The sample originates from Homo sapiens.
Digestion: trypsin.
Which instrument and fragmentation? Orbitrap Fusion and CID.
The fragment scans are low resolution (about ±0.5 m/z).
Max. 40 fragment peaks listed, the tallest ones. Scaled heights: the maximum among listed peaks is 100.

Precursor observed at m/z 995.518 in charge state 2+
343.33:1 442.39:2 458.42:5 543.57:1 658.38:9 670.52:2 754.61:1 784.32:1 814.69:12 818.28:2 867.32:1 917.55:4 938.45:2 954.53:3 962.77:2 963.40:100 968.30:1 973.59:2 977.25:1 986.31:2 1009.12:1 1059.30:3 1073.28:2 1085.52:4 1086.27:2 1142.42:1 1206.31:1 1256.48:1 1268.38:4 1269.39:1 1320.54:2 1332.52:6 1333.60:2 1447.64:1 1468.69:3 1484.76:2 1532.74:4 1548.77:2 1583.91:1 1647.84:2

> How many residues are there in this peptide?
The peptide has 16 residues.

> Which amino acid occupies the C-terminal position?
Arginine (R).

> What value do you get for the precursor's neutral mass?
(m/z − 1.00728) × 2 = 1989.021 Da.

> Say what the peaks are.
442.39 b_2, 458.42 y_4, 658.38 b_4, 670.52 y_6, 917.55 b_6, 1332.52 y_12, 1333.60 y_12 M+1, 1532.74 b_12, 1548.77 y_14

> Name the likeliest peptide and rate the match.
(+229.16)-LVTDC(+57.02)VAAM(+15.99)NPDAVLR [very high]

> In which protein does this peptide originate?
3'(2'),5'-bisphosphate nucleotidase 1 (BPNT1, O95861), residues 202 to 217.

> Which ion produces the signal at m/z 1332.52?
m/z 1332.52 is assigned as y_12, that is, the last 12 residues (CVAAMNPDAVLR), charge 1+.